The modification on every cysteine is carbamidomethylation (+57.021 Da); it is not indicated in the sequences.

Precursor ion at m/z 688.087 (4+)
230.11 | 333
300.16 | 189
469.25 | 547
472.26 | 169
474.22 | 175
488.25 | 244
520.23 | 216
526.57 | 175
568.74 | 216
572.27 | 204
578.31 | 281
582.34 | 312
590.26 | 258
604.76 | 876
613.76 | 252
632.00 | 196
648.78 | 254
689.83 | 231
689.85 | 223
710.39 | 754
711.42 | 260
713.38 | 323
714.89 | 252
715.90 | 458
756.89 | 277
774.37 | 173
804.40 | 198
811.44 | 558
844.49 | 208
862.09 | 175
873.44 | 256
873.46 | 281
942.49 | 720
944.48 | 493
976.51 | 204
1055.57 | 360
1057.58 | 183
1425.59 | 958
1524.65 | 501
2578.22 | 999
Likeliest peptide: GIPVDM(ox)HEGEGVSAAEVIMTQLHAGGK 90%
Modifications: oxidation on M6
Calculated monoisotopic mass: 2748.3211 Da
Explained intensity: 31%
Bond coverage: 8 of 26
Protein's organism: Caulobacter vibrioides
Measured neutral mass: 2748.319 Da
Fragment ions: 469.25 = y5; 582.34 = y6; 710.39 = y7; 811.44 = y8; 942.49 = y9; 1055.57 = y10; 713.38 = y14^2; 756.89 = y15^2; 230.11 = int(SAA); 300.16 = int(AEV)

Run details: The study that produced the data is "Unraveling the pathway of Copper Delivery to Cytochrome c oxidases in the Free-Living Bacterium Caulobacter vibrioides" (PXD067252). Sample organism: Caulobacter vibrioides NA1000. Conditions of this sample: strain: NA1000; material: whole cells. Cleavage enzyme: trypsin. Analysis was carried out on timsTOF Pro.